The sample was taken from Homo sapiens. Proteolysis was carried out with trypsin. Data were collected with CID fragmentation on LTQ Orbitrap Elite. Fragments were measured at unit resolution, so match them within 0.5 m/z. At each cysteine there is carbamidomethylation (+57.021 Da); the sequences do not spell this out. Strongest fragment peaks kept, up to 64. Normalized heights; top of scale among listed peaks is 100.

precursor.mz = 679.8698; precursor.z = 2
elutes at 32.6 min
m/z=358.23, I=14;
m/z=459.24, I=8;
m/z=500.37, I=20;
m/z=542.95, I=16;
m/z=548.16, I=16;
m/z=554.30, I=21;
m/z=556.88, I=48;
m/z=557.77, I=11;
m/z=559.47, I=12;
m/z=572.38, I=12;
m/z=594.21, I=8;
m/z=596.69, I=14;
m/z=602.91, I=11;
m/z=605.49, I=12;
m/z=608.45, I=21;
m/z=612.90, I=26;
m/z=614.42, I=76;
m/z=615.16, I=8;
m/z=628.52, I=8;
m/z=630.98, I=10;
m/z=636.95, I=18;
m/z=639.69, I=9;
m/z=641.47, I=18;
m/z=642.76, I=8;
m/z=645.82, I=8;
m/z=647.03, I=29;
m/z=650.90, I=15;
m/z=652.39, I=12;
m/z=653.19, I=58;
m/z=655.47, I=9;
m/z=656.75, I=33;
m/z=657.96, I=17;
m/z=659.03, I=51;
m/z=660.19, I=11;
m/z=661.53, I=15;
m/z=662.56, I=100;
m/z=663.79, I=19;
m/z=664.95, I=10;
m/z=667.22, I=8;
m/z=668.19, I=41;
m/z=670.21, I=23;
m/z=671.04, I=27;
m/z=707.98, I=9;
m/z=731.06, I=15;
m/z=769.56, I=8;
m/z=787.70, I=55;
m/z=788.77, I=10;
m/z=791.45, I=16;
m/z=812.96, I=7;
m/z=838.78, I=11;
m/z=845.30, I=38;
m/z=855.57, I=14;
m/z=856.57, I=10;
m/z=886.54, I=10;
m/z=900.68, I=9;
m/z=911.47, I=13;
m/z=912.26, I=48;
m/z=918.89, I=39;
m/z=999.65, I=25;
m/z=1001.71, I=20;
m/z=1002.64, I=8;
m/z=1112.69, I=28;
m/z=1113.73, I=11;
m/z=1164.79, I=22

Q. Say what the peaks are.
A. {"b3": 358.23, "b4": 459.24, "b5-H2O": 554.30, "b10²⁺": 556.88, "b5": 572.38, "b11²⁺": 614.42, "prec-H2O²⁺": 671.04, "y7-H2O": 769.56, "y7": 787.70, "y7+i": 788.77, "b8": 886.54, "y8": 900.68, "b9": 999.65, "y9": 1001.71, "y9+i": 1002.64, "b10": 1112.69, "b10+i": 1113.73, "y10": 1164.79}

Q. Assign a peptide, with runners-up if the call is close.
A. GHYTIGKEIIDL
How sure: 99%

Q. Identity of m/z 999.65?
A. Peak at m/z 999.65, assigned b9: the first 9 residues (GHYTIGKEI), charge 1+.

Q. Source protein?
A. Tubulin alpha-1A chain (TUBA1A, Q71U36), residues 106 to 117 (other genes whose proteins hold it: 2).

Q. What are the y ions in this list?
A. y7, y8, y9 and y10.